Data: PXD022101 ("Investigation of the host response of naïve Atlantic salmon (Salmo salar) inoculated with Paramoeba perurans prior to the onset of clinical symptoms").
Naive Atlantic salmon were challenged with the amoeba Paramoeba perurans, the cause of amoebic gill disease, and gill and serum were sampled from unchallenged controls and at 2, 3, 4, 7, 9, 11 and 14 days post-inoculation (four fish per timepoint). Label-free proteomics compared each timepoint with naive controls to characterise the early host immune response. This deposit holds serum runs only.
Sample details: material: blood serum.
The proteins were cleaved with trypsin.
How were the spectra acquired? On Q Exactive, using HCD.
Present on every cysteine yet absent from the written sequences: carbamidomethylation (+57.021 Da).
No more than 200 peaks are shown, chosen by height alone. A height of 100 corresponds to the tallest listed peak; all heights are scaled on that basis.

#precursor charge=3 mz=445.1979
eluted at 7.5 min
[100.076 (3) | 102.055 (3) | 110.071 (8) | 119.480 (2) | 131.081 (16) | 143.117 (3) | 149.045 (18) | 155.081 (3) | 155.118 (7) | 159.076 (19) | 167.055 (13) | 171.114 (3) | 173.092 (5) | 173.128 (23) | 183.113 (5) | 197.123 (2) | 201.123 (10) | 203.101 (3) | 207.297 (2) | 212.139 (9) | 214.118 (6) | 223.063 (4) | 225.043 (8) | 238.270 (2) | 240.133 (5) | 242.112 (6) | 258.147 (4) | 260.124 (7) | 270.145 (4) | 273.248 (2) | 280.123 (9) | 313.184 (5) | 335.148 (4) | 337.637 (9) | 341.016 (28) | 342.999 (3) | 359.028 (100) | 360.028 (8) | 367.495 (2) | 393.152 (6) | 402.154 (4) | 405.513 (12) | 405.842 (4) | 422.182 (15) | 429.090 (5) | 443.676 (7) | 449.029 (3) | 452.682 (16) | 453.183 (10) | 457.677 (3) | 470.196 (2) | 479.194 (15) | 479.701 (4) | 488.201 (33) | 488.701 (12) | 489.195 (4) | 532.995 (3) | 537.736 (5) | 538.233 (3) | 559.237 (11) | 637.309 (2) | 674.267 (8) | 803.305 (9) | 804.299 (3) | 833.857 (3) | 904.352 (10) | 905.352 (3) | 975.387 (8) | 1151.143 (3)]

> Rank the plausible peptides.
TGTVATEDHSCR
Reliability: confident, 99%

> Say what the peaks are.
y8++ 488.20; b2 159.08; a2 131.08; y7++ 452.68; y8-H2O++ 479.19; y3 422.18; y8++ iso1 488.70; y4 559.24; y7++ iso1 453.18; y7 904.35; y4++ 280.12; y6 803.31; y5++ 337.64; y8 975.39; y5 674.27; Imm-H 110.07; b3 260.12; b3-H2O 242.11; y6-H2O++ 393.15; y9++ 537.74; y6++ 402.15; y2 335.15; y7 iso1 905.35; Imm-E 102.06; y9++ iso1 538.23

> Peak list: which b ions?
b2 and b3.

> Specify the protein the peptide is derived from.
Alpha-2-antiplasmin-like (LOC106603572, A0A1S3RM62), residues 22 to 33.